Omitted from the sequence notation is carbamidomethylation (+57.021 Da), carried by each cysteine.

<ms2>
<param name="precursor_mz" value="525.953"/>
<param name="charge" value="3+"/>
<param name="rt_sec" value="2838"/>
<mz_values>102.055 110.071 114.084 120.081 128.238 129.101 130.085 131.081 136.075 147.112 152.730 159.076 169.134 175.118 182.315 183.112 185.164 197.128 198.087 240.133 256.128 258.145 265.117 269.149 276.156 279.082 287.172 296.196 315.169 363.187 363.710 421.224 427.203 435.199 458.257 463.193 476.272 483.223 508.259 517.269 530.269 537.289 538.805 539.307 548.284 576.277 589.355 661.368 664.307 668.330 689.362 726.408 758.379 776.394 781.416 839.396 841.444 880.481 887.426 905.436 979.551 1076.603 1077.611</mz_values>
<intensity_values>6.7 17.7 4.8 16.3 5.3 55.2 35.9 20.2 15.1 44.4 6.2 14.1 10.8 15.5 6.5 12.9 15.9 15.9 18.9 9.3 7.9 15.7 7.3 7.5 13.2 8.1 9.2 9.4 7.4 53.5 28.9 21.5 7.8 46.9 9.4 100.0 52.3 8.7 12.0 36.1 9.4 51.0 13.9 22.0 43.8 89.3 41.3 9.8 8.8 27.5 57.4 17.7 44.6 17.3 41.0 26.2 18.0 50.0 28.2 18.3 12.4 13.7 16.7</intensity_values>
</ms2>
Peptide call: ASGVANPVVIMPQHR (99%)
Modified residues: none
Elemental formula: C68H114N22O19S
Explained intensity: 24%
Backbone bonds with an ion: 9 of 14
Protein's organism: Toxoplasma gondii
Explained peaks:
537.289  y4
880.481  y7
781.416  y6
668.330  y5
131.081  a2
198.087  b3-H2O
110.071  imm. H
1077.611  y9 isotope
175.118  y1
159.076  b2
538.805  y9²⁺
1076.603  y9
979.551  y8
296.196  int(PVV)
287.172  a4
483.223  b6-NH3
269.149  y4²⁺
315.169  b4

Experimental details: Source species: Toxoplasma gondii ME49. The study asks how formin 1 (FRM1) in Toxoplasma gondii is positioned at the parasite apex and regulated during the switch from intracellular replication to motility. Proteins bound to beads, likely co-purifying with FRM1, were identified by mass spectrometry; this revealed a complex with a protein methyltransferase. The sample was digested using trypsin. Note that the instrument was Orbitrap Eclipse.